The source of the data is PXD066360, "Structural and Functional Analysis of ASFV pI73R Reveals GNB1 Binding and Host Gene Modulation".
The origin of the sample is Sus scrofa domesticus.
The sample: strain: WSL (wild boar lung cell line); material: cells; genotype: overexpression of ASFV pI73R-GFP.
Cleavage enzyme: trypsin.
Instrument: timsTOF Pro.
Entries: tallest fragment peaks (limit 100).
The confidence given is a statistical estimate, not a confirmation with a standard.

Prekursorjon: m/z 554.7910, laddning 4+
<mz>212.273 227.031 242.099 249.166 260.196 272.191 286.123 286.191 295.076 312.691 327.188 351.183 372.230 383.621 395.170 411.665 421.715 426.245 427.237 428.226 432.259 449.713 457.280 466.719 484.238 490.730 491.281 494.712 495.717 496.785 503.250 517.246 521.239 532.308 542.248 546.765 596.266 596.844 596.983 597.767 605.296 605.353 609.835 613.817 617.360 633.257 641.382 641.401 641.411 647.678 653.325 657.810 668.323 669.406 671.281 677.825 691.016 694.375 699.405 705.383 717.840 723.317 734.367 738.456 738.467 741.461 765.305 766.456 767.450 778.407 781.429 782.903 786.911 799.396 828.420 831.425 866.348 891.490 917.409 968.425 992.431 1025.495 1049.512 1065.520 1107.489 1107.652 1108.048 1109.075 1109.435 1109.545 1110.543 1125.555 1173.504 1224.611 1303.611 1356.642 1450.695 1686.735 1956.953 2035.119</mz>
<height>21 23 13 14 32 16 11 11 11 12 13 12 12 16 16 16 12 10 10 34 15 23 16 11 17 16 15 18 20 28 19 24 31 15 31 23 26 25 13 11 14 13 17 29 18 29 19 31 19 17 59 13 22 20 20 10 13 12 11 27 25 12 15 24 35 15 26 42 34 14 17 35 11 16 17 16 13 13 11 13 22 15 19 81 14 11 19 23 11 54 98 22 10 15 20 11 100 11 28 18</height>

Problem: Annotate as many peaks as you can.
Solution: y2+ = 260.196 | b6++ = 327.188 | b4+ = 428.226 | b8++ = 432.259 | y12+++ = 484.238 | b9++ = 496.785 | b11++ = 596.844 | y15+++ = 596.983 | y5+ = 617.360 | y11-H2O++ = 668.323 | a7+ = 738.456 | b7+ = 766.456 | y9+ = 1125.555 | y10+ = 1224.611 | y12+ = 1450.695 | b17+ = 1956.953

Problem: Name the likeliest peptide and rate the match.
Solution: {"RSPSKPLPEVTDEYKNDLK": 0.99}

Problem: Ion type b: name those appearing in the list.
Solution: b4, b6, b7, b8, b9, b11 and b17.

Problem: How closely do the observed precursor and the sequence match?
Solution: The expected m/z is 554.7944, making the error -6.1 ppm.

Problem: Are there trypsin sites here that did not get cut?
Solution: Missed cleavages: 2; C-terminal to R1 and K15.